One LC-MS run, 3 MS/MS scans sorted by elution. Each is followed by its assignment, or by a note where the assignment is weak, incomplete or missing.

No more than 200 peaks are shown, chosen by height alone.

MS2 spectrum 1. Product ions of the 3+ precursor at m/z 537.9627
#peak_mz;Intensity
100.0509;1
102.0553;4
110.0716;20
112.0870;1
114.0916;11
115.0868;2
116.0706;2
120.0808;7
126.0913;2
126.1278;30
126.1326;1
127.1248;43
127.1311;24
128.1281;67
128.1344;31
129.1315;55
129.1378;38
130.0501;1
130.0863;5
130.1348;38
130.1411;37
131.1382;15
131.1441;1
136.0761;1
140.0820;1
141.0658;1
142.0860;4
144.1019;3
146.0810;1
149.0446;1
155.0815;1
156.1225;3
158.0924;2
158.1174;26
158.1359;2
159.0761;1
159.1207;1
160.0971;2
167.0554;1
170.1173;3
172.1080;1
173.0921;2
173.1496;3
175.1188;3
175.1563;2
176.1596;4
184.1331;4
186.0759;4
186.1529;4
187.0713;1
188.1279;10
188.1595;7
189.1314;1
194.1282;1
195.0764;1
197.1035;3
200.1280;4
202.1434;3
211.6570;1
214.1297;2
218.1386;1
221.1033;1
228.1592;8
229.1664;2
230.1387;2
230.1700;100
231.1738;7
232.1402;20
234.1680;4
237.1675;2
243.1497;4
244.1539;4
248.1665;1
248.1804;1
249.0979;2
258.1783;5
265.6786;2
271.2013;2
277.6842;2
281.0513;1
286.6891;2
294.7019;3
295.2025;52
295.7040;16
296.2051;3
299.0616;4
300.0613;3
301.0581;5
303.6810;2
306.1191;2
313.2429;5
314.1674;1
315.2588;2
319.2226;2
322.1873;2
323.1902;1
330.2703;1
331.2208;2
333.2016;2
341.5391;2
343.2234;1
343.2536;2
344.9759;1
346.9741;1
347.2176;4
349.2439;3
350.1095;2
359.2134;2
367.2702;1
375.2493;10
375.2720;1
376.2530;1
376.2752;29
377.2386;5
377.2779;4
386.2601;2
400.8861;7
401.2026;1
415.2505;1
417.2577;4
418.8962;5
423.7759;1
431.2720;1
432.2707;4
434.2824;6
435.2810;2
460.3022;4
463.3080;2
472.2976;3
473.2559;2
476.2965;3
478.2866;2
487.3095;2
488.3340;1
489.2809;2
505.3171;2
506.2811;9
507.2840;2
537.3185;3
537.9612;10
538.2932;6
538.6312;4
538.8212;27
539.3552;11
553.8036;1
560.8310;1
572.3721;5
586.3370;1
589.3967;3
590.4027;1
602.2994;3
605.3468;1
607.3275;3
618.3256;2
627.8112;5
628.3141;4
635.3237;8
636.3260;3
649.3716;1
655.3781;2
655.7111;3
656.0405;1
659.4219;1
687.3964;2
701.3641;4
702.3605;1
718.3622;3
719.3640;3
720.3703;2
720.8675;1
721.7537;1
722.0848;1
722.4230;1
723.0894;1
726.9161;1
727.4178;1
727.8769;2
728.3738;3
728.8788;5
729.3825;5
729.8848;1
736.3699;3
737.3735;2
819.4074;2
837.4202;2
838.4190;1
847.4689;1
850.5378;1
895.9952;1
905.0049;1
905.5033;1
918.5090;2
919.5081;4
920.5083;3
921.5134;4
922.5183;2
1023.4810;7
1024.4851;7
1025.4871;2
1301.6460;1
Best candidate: no peptide assigned
Observed mass: 1610.866 Da

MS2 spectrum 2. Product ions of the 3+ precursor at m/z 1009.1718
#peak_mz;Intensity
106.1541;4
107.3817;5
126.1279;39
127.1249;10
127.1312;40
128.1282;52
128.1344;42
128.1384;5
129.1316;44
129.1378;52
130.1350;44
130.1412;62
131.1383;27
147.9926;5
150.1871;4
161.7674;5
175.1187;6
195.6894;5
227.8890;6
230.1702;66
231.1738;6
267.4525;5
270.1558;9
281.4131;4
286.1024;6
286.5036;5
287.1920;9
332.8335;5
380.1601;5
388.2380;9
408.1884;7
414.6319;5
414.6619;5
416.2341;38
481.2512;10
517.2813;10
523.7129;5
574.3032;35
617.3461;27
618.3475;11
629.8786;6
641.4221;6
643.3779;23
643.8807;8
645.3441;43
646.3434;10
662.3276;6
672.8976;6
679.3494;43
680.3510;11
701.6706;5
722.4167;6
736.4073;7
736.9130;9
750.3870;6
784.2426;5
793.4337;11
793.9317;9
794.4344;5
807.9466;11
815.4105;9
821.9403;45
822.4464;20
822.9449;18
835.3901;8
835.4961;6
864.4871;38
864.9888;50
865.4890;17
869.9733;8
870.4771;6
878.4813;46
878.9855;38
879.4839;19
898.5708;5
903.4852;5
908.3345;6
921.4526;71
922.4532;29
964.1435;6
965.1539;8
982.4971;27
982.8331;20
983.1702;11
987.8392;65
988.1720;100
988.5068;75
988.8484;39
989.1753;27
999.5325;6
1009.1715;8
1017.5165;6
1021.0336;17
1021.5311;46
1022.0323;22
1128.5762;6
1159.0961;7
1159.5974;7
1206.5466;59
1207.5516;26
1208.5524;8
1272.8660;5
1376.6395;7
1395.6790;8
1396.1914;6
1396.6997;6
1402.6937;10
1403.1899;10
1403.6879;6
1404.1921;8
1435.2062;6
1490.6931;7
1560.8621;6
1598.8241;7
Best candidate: [+229.1629]-GETGAP[+15.9949]GLK[+229.1629]GENGLP[+15.9949]GDNGAP[+15.9949]GPM[+15.9949]GPR - 50%; else [+229.1629]-GETGAP[+15.9949]GLK[+229.1629]GENGLP[+15.9949]GDNGAP[+15.9949]GPMGP[+15.9949]R - 10%; else [+229.1629]-GETGAP[+15.9949]GLK[+229.1629]GENGLP[+15.9949]GDNGAPGPM[+15.9949]GP[+15.9949]R - 5%
The peaks do not settle the modification site.
Observed mass: 3024.494 Da
Peak assignments for the leading candidate: 126.13 is reporter ion, 127.12 is reporter ion, 127.13 is reporter ion, 128.13 is reporter ion, 128.13 is reporter ion, 128.14 is reporter ion, 129.13 is reporter ion, 129.14 is reporter ion, 130.14 is reporter ion, 130.14 is reporter ion, 131.14 is reporter ion, 175.12 is y1+, 230.17 is whole tag, 231.17 is whole tag M+1, 286.10 is internal-P[+15.9949]GD, 287.19 is b1+, 388.24 is a2+, 416.23 is b2+, 517.28 is b3+, 574.30 is b4+, 617.35 is a5+, 618.35 is a5+ M+1, 641.42 is internal-P[+15.9949]GLK[+229.1629], 643.38 is b9++, 643.88 is b9++ M+1, 645.34 is b5+, 646.34 is b5+ M+1, 679.35 is y7-CH4SO+, 680.35 is y7-CH4SO+ M+1, 736.41 is b11++, 736.91 is b11++ M+1, 750.39 is y8-CH4SO+, 793.43 is b12++, 793.93 is b12++ M+1, 794.43 is b12++ M+2, 815.41 is b7+, 821.94 is b13++, 822.45 is b13++ M+1, 822.94 is b13++ M+2, 869.97 is b14-NH3++, 870.48 is b14-NH3++ M+1, 878.48 is b14++, 878.99 is b14++ M+1, 879.48 is b14++ M+2, 921.45 is y10-CH4SO+, 922.45 is y10-CH4SO+ M+1, 987.84 is prec-CH4SO+++, 988.17 is prec-CH4SO+++ M+1, 988.51 is prec-CH4SO+++ M+2, 988.85 is prec-CH4SO+++ M+3, 1009.17 is prec+++, 1021.03 is b17++, 1206.55 is y13-CH4SO+, 1207.55 is y13-CH4SO+ M+1, 1208.55 is y13-CH4SO+ M+2, 1490.69 is y16-CH4SO+

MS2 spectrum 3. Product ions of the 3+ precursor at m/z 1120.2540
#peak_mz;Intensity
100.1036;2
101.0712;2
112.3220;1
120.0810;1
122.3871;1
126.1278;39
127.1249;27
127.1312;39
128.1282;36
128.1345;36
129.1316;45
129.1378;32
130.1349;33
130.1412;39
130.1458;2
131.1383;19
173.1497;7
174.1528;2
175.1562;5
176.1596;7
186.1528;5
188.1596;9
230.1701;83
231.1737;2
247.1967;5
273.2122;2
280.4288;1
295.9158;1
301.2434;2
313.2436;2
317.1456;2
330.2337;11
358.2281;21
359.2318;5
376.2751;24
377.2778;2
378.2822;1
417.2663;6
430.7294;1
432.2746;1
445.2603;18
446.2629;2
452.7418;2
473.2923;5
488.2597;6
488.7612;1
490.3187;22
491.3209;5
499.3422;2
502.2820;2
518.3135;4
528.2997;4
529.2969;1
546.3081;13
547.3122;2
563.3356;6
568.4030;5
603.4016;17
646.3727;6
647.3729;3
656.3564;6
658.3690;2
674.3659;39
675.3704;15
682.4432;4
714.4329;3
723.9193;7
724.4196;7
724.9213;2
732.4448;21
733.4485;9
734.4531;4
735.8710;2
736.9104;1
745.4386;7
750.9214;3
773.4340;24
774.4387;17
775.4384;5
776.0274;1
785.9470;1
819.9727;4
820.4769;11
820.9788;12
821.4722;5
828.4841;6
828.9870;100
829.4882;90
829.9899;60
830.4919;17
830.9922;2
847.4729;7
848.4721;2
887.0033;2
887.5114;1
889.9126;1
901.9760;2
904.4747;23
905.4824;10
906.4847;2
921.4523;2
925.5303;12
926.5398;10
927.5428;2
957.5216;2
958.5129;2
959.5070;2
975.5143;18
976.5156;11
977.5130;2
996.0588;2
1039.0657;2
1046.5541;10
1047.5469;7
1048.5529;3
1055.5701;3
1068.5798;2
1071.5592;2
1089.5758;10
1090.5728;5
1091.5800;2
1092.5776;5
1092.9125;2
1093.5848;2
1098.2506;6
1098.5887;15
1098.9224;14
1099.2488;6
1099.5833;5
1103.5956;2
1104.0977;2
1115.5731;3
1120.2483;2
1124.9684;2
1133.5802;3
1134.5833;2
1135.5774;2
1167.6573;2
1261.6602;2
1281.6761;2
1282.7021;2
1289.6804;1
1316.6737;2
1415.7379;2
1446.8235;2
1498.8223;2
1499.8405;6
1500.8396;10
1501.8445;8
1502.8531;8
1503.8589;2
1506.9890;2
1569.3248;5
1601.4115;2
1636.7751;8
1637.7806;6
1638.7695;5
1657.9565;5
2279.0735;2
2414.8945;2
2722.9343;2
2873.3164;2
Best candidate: [+229.1629]-QSTQVMAASM[+15.9949]SAFDPLK[+229.1629]NQDEINK[+229.1629] at M+2 - 98%
Explained intensity: 85%
Backbone bonds with an ion: 18 of 23
Organism: Mus musculus
Observed mass: 3357.740 Da (M+2 peak)
Residues whose order the peaks leave open: S11-D14, P15-L16, N18-Q19
Peak assignments: 101.07 is imm(Q), 120.08 is imm(F), 126.13 is reporter ion, 127.12 is reporter ion, 127.13 is reporter ion, 128.13 is reporter ion, 128.13 is reporter ion, 129.13 is reporter ion, 129.14 is reporter ion, 130.13 is reporter ion, 130.14 is reporter ion, 130.15 is reporter ion, 131.14 is reporter ion, 230.17 is whole tag, 231.17 is whole tag M+1, 317.15 is internal-STQ, 330.23 is a1+, 358.23 is b1+, 359.23 is b1+ M+1, 376.28 is y1+, 377.28 is y1+ M+1, 417.27 is a2+, 445.26 is b2+, 446.26 is b2+ M+1, 473.29 is y2-NH3+, 490.32 is y2+, 491.32 is y2+ M+1, 518.31 is a3+, 528.30 is b3-H2O+, 546.31 is b3+, 547.31 is b3+ M+1, 568.40 is internal-PLK[+229.1629], 603.40 is y3+, 646.37 is a4+, 647.37 is a4+ M+1, 656.36 is b4-H2O+, 674.37 is b4+, 675.37 is b4+ M+1, 682.44 is internal-PLK[+229.1629]N, 714.43 is y4-H2O+, 723.92 is y8++, 724.42 is y8++ M+1, 724.92 is y8++ M+2, 732.44 is y4+, 733.45 is y4+ M+1, 734.45 is y4+ M+2, 745.44 is a5+, 773.43 is b5+, 774.44 is b5+ M+1, 775.44 is b5+ M+2, 820.48 is y10-NH3++, 820.98 is y10-NH3++ M+1, 828.99 is y10++, 829.49 is y10++ M+1, 829.99 is y10++ M+2, 830.49 is y10++ M+3, 847.47 is y5+, 848.47 is y5+ M+1, 904.47 is b6+, 905.48 is b6+ M+1, 906.48 is b6+ M+2, 925.53 is internal-PLK[+229.1629]NQD, 926.54 is internal-PLK[+229.1629]NQD M+1, 927.54 is internal-PLK[+229.1629]NQD M+2, 957.52 is y6-H2O+, 975.51 is b7+, 976.52 is b7+ M+1, 977.51 is b7+ M+2, 1039.07 is y14++, 1046.55 is b8+, 1071.56 is y7-H2O+, 1089.58 is y7+, 1090.57 is y7+ M+1, 1091.58 is y7+ M+2, 1098.25 is prec-CH4SO+++, 1098.59 is prec-CH4SO+++ M+1, 1098.92 is prec-CH4SO+++ M+2, 1099.25 is prec-CH4SO+++ M+3, 1115.57 is b9-H2O+, 1133.58 is b9+, 1134.58 is b9+ M+1, 1135.58 is b9+ M+2, 1446.82 is y8+, 1636.78 is b14-CH4SO+, 1637.78 is b14-CH4SO+ M+1

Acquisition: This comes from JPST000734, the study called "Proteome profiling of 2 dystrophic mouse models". The sample was obtained from Mus musculus. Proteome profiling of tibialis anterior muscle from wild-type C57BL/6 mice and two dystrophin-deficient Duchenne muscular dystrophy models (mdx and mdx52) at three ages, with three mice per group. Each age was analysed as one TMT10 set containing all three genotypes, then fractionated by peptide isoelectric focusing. The proteins underwent trypsin digestion. The mass spectrometer used was Q Exactive, with HCD as the fragmentation method.